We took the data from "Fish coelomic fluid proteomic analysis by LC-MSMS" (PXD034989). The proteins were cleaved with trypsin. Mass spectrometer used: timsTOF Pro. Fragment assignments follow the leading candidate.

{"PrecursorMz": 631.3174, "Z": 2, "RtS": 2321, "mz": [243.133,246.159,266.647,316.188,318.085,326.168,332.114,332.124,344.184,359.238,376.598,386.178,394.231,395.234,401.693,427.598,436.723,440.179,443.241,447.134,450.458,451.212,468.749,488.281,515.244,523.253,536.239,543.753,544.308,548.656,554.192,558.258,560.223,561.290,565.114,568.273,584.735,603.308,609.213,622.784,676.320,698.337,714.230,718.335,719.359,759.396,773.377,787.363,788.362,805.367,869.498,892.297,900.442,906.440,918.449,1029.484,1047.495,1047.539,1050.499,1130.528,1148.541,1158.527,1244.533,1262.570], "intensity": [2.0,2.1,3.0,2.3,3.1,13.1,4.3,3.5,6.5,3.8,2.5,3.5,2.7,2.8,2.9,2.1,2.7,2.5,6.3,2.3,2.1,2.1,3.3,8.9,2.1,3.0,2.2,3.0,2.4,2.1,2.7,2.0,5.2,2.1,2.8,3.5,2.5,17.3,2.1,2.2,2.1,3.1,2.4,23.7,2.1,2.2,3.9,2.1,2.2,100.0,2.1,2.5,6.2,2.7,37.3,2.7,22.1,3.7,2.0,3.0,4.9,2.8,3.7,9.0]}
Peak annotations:
mz,ion
246.159,y2 +AR
359.238,y3 +I
488.281,y4 +E
603.308,y5 +D
718.335,y6 +D
805.367,y7 +S
918.449,y8 +L
1047.495,y9 +E
1148.541,y10 +T
344.184,b3 +LTE
787.363,y7-H2O
900.442,y8-H2O
451.212,y8-NH3++
1029.484,y9-H2O
515.244,y9-H2O++
1130.528,y10-H2O
326.168,b3-H2O
316.188,a3
243.133,int EL
447.134,int SDDE
788.362,y7-H2O 13C
Leading candidate: LTELSDDEIAR 99%
Mods: none
Chemical formula: C52H88N14O22
Explained intensity: 67%
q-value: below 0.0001
Source protein: Collagen type VI alpha 3 chain (COL6A3, A0A674BAB3)
Residues: 733-743
Neutral mass: 1260.620 Da
Order taken from the database: A10-R11